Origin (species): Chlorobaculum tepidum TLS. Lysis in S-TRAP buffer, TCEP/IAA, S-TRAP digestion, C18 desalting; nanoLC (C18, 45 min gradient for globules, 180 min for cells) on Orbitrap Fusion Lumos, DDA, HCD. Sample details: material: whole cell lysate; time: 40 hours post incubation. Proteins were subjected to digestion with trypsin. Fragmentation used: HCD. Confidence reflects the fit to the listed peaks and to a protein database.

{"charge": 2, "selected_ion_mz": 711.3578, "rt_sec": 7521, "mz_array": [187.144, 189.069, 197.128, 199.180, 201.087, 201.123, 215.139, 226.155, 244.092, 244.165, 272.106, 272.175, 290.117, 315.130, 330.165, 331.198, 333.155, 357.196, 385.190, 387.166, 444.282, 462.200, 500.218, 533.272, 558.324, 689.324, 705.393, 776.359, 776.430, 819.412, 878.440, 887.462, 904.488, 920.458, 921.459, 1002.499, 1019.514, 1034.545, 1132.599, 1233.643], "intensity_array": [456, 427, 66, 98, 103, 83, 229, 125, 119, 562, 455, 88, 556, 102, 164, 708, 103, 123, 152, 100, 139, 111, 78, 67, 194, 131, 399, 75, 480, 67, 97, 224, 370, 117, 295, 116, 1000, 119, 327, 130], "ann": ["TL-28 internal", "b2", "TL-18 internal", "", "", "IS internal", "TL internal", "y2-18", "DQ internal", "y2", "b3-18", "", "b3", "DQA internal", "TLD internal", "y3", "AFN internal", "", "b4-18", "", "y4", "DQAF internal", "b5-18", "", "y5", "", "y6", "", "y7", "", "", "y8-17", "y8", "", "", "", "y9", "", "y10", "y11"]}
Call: GMTLDQAFNISPK (confidence 99%)
Modified residues: none
Formula: C62H100N16O20S
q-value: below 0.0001
Protein's organism: Chlorobaculum tepidum